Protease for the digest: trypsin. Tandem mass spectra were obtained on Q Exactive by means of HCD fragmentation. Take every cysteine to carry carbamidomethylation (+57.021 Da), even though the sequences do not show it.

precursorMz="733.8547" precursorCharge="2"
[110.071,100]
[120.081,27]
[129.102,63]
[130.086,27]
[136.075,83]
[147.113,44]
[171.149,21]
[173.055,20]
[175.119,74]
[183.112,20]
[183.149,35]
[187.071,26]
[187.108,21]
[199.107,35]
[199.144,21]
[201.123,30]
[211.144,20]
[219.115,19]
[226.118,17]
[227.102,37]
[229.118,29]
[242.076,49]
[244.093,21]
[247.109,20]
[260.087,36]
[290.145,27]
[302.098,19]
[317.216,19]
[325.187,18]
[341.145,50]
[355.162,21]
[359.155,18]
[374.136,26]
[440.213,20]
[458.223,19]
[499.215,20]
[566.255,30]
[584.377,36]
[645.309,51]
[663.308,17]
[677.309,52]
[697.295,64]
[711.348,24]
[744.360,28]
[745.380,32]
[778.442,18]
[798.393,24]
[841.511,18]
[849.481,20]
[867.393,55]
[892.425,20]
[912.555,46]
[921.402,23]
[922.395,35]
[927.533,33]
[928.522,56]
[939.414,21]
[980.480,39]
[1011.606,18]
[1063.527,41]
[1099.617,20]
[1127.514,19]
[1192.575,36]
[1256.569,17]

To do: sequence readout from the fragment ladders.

The neutral mass is 1465.695 Da for the 2+ precursor at m/z 733.8547.

y-ion ladder, read starting at the C-terminus, from H2O plus a proton (19.018):
y1 175.119: +156.101 = R
y2 290.145: +115.026 = D
y4 566.255: +276.110 = a gap that could be E + F
y5 697.295: +131.040 = M
y(n) 867.393: +170.098 = a gap that could be A + V, or G + L/I
y(n) 980.480: +113.087 = L/I
y(n) 1127.514: +147.034 = M(+15.99)
y(n) 1256.569: +129.055 = E
From: last y ion; to: whole peptide (MH+); difference: 210.13 = a gap that could be L/I + P

Sequence with mass gaps: <210.13>EM(ox)L<170.098>M<276.110>DR. L stands for leucine or isoleucine, which have the same mass.

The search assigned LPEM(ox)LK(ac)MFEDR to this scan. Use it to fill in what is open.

LP accounts for the 210.13 gap (calc. 210.137).
K(ac) accounts for the 170.098 gap (calc. 170.106).
FE accounts for the 276.110 gap (calc. 276.111).
Peptide mass: 1465.695 Da (calculated).

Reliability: 90%
Explained peaks: 120.081 imm F | 175.119 y(1)+ | 183.149 a(2)+ | 211.144 b(2)+ | 290.145 y(2)+ | 374.136 int PEM(ox) | 566.255 y(4)+ | 645.309 y(10)-CH4SO++ | 677.309 y(10)++ | 697.295 y(5)+ | 867.393 y(6)+ | 980.480 y(7)+ | 1063.527 y(8)-CH4SO+ | 1127.514 y(8)+ | 1256.569 y(9)+